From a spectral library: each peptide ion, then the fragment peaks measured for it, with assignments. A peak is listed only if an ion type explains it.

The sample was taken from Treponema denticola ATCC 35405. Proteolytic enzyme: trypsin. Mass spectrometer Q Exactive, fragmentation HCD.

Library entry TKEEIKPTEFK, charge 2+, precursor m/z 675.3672
(120.081; 0.06) [imm. F];(129.102; 1.00) [y(1)-H2O]
(130.086; 0.10) [y(1)-NH3];(147.113; 0.14) [y(1)]
(181.097; 0.02) [int PT-H2O];(199.108; 0.03) [int PT]
(212.139; 0.06) [b(2)-H2O];(213.123; 0.04) [b(2)-NH3]
(230.150; 0.13) [b(2)];(231.097; 0.02) [int TE]
(242.186; 0.03) [int IK];(259.092; 0.06) [int EE]
(276.171; 0.02) [y(2)-H2O];(294.182; 0.16) [y(2)]
(310.141; 0.04) [int PTE-H2O];(328.151; 0.07) [int PTE]
(341.182; 0.04) [b(3)-H2O];(359.193; 0.07) [b(3)]
(372.178; 0.02) [int EEI];(405.214; 0.04) [y(3)-H2O]
(423.227; 0.02) [y(3)];(456.248; 0.03) [int KPTE]
(470.227; 0.02) [b(4)-H2O];(475.219; 0.06) [int PTEF]
(488.235; 0.04) [b(4)];(500.274; 0.02) [int KEEI]
(524.272; 0.03) [y(4)];(573.323; 0.02) [a(5)]
(583.313; 0.02) [b(5)-H2O];(601.322; 0.04) [b(5)]
(603.315; 0.09) [y(5)-H2O];(621.325; 0.37) [y(5)]
(624.846; 0.02) [y(10)²⁺];(731.404; 0.02) [y(6)-H2O]
(749.420; 0.11) [y(6)];(862.504; 0.05) [y(7)]
(973.534; 0.02) [y(8)-H2O];(991.549; 0.06) [y(8)]
(1102.582; 0.04) [y(9)-H2O];(1120.591; 0.11) [y(9)]
ID confidence: confident

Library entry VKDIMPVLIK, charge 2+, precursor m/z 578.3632
(129.102; 1.00) [y(1)-H2O];(130.086; 0.12) [y(1)-NH3]
(147.113; 0.17) [y(1)];(211.144; 0.03) [b(2)-NH3]
(228.170; 0.05) [b(2)];(260.197; 0.06) [y(2)]
(310.213; 0.19) [int PVL];(328.169; 0.05) [int MPV]
(343.198; 0.05) [b(3)];(360.159; 0.04) [int DIM]
(373.281; 0.07) [y(3)];(423.297; 0.06) [int PVLI]
(441.255; 0.04) [int IMPV];(457.211; 0.03) [int DIMP]
(488.255; 0.02) [int KDIM];(569.403; 0.14) [y(5)]
(684.378; 0.02) [b(6)];(700.444; 0.05) [y(6)]
(928.557; 0.08) [y(8)]
ID confidence: confident